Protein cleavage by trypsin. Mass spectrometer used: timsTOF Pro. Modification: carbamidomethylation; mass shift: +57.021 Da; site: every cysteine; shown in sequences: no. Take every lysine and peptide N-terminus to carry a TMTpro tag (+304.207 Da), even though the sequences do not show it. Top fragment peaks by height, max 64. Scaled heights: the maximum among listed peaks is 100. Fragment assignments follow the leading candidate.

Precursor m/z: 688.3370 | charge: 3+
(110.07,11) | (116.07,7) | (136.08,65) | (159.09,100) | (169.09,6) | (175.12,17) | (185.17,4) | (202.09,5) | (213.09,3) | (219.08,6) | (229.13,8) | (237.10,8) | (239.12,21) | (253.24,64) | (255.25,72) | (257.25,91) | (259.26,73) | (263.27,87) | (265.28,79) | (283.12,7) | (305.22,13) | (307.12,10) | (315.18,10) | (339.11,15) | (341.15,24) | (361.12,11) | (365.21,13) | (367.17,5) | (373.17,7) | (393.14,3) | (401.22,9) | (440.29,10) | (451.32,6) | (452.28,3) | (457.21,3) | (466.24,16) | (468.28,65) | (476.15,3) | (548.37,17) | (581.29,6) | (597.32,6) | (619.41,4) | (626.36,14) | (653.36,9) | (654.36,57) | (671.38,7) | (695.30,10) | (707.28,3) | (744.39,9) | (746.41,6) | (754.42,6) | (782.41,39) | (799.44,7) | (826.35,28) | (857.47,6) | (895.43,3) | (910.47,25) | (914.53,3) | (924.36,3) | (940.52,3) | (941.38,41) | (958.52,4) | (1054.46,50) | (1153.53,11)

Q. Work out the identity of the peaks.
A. 175.12 [y1 +R] | 466.24 [y3 +YQ] | 695.30 [y5 +ND] | 826.35 [y6 +M] | 941.38 [y7 +D] | 1054.46 [y8 +I] | 1153.53 [y9 +V] | 468.28 [b1 +Y] | 654.36 [b2 +W] | 782.41 [b3 +Q] | 910.47 [b4 +Q] | 924.36 [y7-NH3] | 440.29 [a1] | 626.36 [a2] | 754.42 [a3] | 361.12 [int DMN] | 393.14 [int NDY] | 476.15 [int DMND] | 136.08 [imm. Y] | 159.09 [imm. W]

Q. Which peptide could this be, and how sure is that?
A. YWQQVIDMNDYQR (prob. 0.99)

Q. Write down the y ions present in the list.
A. y1, y3, y5, y6, y7, y8 and y9.

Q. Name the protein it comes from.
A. UDP-glucose 6-dehydrogenase (LOC100770435, A0A9J7HBW4), residues 303 to 315 (other genes whose proteins hold it: 1).